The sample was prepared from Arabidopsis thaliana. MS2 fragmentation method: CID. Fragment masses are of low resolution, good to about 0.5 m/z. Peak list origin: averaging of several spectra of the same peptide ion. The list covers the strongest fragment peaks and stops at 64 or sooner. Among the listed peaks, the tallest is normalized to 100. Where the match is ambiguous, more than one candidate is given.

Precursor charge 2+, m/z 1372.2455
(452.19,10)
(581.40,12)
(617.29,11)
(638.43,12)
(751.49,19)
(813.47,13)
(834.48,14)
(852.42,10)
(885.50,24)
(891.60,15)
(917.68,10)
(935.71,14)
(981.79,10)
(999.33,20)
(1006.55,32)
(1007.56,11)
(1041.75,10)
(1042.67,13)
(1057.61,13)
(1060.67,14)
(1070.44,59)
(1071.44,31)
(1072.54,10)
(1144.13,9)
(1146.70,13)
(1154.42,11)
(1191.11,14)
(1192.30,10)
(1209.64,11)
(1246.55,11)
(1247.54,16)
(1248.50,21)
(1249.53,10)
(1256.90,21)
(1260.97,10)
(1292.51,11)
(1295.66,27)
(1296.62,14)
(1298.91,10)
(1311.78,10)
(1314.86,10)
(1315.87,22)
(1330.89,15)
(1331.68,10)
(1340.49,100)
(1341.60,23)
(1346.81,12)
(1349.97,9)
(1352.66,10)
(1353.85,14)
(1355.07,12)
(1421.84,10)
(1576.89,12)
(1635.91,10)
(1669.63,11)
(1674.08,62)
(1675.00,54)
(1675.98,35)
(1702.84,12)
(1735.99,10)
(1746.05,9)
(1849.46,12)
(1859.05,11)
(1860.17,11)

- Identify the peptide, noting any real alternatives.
  [iTRAQ8plex]-FEGITM[Oxidation]APPDPILGVSEAFK[iTRAQ8plex]
Estimated probability: 0.99
Other candidates: none in contention

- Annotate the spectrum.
  452.19 (b1) | 581.40 (b2) | 638.43 (b3) | 751.49 (b4) | 834.48 (b5-18) | 852.42 (b5) | 885.50 (y5) | 999.33 (b6) | 1041.75 (y7) | 1042.67 (a7) | 1070.44 (b7) | 1071.44 (b7 iso1) | 1146.70 (y19^2) | 1246.55 (b9-18) | 1346.81 (y10-18) | 1576.89 (y12) | 1674.08 (y13) | 1675.00 (y13 iso1) | 1702.84 (b13) | 1859.05 (b15) | 1860.17 (b15 iso1)

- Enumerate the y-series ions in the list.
  y5, y7, y12, y13 and y19.

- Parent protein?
  Aspartate aminotransferase, chloroplastic (ASP5, P46248), residues 53 to 72.

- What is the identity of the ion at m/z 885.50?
  The identity of the m/z 885.50 peak is y5: the last 5 residues (SEAFK), charge 1+.